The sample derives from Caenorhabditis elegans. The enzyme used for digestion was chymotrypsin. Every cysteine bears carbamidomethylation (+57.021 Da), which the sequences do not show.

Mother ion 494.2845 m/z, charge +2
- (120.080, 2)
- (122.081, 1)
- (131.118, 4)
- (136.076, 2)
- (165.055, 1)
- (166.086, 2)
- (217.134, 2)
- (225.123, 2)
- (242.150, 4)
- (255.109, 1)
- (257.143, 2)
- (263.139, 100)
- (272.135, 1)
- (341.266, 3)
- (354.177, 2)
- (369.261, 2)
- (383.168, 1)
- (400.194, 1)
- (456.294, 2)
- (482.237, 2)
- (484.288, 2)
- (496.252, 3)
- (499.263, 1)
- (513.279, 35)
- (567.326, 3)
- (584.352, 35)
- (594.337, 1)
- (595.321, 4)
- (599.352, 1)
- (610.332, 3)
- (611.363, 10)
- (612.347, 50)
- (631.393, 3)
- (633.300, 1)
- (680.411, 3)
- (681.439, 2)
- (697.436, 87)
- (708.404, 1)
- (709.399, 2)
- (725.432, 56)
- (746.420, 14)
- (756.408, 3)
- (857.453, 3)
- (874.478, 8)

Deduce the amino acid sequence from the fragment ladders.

The neutral mass is 986.554 Da for the 2+ precursor at m/z 494.2845.

y ladder, starting at 19.018 for water plus a proton, read from the C-terminus:
y1 166.086: +147.068 = F
y2 263.139: +97.053 = P
y? 631.393: +368.254 = an open gap
y? 746.420: +115.027 = D
y? 874.478: +128.058 = Q
Gap between the last y ion and the whole peptide (MH+): 113.08 = L/I

b ladder, read from the N-terminal end, beginning with a proton (1.007):
b2 242.150: +241.143 = possibly L/I + Q (order not shown)
b4 513.279: +271.129 = possibly D + R (order not shown)
b5 612.347: +99.068 = V
b6 725.432: +113.085 = L/I
What remains between the final b ion and the whole peptide (MH+, less water)? 244.12 = possibly F + P, or L/I + M (order not shown)

Joining the ladders at b 513.279 and y 631.393: 156.10 = R

The matching sequence is LQDRVIPF, which has a calculated mass of 986.555 Da. The steps do not tell L from I, so the letters chosen there are not shown by the ladders.

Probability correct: 99%
Assigned peaks: [(166.09, "y1 +F"), (263.14, "y2 +P"), (631.39, "y5 +RVI"), (746.42, "y6 +D"), (874.48, "y7 +Q"), (242.15, "b2 +LQ"), (513.28, "b4 +DR"), (257.14, "b4^2+"), (612.35, "b5 +V"), (725.43, "b6 +I"), (857.45, "y7-NH3"), (225.12, "b2-NH3"), (496.25, "b4-NH3"), (594.34, "b5-H2O"), (595.32, "b5-NH3"), (708.40, "b6-NH3"), (584.35, "a5"), (697.44, "a6"), (272.14, "internal DR"), (369.26, "internal RVI"), (400.19, "internal QDR"), (484.29, "internal DRVI"), (499.26, "internal QDRV"), (120.08, "Imm-F")]